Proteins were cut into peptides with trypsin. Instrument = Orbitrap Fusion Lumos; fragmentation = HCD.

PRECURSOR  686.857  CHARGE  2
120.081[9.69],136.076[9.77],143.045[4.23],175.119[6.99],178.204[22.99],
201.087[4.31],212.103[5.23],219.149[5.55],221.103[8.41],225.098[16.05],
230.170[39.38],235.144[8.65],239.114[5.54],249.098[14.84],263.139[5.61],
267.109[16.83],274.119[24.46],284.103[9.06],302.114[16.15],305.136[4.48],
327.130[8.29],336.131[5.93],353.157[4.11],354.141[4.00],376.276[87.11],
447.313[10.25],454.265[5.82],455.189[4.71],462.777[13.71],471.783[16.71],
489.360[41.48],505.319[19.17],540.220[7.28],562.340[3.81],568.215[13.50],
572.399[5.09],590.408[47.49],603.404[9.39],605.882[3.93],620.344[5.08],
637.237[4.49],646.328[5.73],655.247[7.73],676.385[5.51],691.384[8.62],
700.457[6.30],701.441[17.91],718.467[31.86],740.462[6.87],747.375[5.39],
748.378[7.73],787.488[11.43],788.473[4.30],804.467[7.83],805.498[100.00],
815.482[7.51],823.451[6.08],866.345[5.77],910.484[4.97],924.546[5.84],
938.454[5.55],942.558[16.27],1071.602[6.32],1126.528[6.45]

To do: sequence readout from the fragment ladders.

The neutral mass is 1371.699 Da for the 2+ precursor at m/z 686.857.

In the y series, reading runs from the C-terminus and begins at water plus a proton (19.018):
y1 376.276: +357.258 = K(+229.16)
y2 489.360: +113.084 = L/I
y3 590.408: +101.048 = T
y4 718.467: +128.059 = Q
y5 805.498: +87.031 = S
y6 942.558: +137.060 = H
y7 1071.602: +129.044 = E
Mass difference, last y ion to MH+: 301.10 = possibly D + W (order not shown)

Stepping through the b ions from the N-terminus, beginning from a proton (1.007):
b2 302.114: +301.107 = possibly D + W (order not shown)
b4 568.215: +266.101 = possibly E + H (order not shown)
b5 655.247: +87.032 = S

From these steps alone: <gap 301.107>EHSQTLK(tmt). L is written for L/I.

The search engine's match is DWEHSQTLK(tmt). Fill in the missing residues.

Gap 301.107 -> DW (301.106)
Whole peptide: calculated 1371.699 Da, measured 1371.699.

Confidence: near certain, 99%
Fragment assignments:
225.098 → int. HS
230.170 → tag ion
239.114 → int. EH-CO
249.098 → int. EH-H2O
267.109 → int. EH
274.119 → a2
284.103 → b2-H2O
302.114 → b2
336.131 → int. EHS-H2O
353.157 → int. HSQ
354.141 → int. EHS
376.276 → y1
462.777 → y6-H2O^2
471.783 → y6^2
489.360 → y2
540.220 → a4
568.215 → b4
572.399 → y3-H2O
590.408 → y3
620.344 → y8-H2O^2
637.237 → b5-H2O
655.247 → b5
700.457 → y4-H2O
701.441 → y4-NH3
718.467 → y4
787.488 → y5-H2O
788.473 → y5-NH3
805.498 → y5
866.345 → b7-H2O
924.546 → y6-H2O
942.558 → y6
1071.602 → y7